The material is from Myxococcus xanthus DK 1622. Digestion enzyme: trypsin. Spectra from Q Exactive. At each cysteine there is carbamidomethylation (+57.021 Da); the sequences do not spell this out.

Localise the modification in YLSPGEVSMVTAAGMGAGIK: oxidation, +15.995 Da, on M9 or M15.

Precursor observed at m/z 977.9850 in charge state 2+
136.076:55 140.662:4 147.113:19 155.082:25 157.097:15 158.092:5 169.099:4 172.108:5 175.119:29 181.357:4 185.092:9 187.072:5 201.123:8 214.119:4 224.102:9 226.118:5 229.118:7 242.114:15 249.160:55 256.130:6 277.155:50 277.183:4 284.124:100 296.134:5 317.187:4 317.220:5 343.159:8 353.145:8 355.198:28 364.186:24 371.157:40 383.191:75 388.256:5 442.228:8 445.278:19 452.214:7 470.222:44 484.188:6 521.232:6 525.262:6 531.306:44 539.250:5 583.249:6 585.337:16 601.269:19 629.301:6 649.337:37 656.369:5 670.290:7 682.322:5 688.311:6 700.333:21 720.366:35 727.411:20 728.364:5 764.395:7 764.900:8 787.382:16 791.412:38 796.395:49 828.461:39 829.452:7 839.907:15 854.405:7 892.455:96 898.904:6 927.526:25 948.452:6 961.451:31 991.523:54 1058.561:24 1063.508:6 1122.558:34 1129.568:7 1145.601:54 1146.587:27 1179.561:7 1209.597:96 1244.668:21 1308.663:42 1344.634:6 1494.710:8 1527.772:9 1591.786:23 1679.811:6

The residue carrying it is M15: YLSPGEVSMVTAAGM[+15.9949]GAGIK. With the modification on M15 there is a fit to y9 at 791.412, y10 at 892.455 and y11 at 991.523; with it on M9 there is not.

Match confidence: confident
Peaks accounted for:
- y1, 147.113
- y3, 317.220
- y4, 388.256
- y5, 445.278
- y7, 649.337
- y8, 720.366
- y9, 791.412
- y10, 892.455
- y11, 991.523
- y12, 1122.558
- y13, 1209.597
- y14, 1308.663
- y16, 1494.710
- y17, 1591.786
- y17^2, 796.395
- y18^2, 839.907
- b2, 277.155
- b3, 364.186
- b10, 1063.508
- y7-CH4SO, 585.337
- y8-CH4SO, 656.369
- y9-CH4SO, 727.411
- y10-CH4SO, 828.461
- y11-CH4SO, 927.526
- y12-CH4SO, 1058.561
- y13-CH4SO, 1145.601
- y14-CH4SO, 1244.668
- y17-CH4SO^2, 764.395
- y17-H2O^2, 787.382
- b6-H2O, 629.301
- b7-H2O, 728.364
- a2, 249.160
- internal PG, 155.082
- internal SP-CO, 157.097
- internal SP, 185.092
- internal GE, 187.072
- internal LS, 201.123
- internal SPG-H2O, 224.102
- internal EV, 229.118
- internal SPG, 242.114
- internal PGE, 284.124
- internal LSPG, 355.198
- internal SPGE, 371.157
- internal PGEV, 383.191
- internal PGEVS, 470.222
- internal PGEVSM, 601.269
- immonium Y, 136.076
- y17-CH4SO^2 iso1, 764.900